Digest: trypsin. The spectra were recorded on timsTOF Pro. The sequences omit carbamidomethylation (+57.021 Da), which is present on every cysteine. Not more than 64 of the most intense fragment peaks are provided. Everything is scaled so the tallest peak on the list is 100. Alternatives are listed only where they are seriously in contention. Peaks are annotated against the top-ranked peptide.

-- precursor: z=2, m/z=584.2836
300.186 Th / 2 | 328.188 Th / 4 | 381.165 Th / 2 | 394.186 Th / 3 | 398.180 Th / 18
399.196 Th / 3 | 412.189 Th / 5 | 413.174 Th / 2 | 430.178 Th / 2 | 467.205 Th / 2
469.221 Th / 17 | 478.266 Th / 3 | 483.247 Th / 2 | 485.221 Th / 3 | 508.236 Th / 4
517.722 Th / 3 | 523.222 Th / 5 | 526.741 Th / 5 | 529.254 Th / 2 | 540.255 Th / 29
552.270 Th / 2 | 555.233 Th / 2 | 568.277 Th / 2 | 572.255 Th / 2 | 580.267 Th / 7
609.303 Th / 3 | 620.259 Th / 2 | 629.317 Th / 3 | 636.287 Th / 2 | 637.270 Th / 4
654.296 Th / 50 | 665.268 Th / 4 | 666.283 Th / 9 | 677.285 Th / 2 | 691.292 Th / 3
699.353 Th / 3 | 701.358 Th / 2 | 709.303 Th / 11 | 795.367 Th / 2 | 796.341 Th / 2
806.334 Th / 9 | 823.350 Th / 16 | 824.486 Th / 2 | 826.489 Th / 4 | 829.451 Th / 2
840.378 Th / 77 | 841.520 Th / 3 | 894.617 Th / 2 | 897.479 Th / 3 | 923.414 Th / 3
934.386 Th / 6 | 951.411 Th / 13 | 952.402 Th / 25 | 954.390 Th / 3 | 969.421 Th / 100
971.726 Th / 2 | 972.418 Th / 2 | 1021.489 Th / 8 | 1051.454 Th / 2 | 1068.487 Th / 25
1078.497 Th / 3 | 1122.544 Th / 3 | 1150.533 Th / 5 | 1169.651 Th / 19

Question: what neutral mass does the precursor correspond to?
The calculation (m/z − 1.00728) × 2 returns 1166.553 Da.

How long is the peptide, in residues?
10 residues in total.

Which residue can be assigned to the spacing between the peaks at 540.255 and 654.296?
The gap equals 114.041 and corresponds to asparagine (N), which has a residue mass of 114.043.

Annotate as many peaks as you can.
y3 +HNQ 398.180; y4 +A 469.221; y5 +A 540.255; y6 +N 654.296; y7 +W 840.378; y8 +E 969.421; y9 +V 1068.487; b3 +VVE 328.188; b6 +WNA 699.353; b9 +AHN 1021.489; y6-NH3 637.270; y7-NH3 823.350; y8-H2O 951.411; y8-NH3 952.402; y9-NH3 1051.454; internal NAAH 394.186

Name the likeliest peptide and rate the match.
#1 VVEWNAAHNQ	near certain, 99%

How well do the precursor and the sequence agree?
The deviation from the calculated m/z of 584.2807 is +4.9 ppm.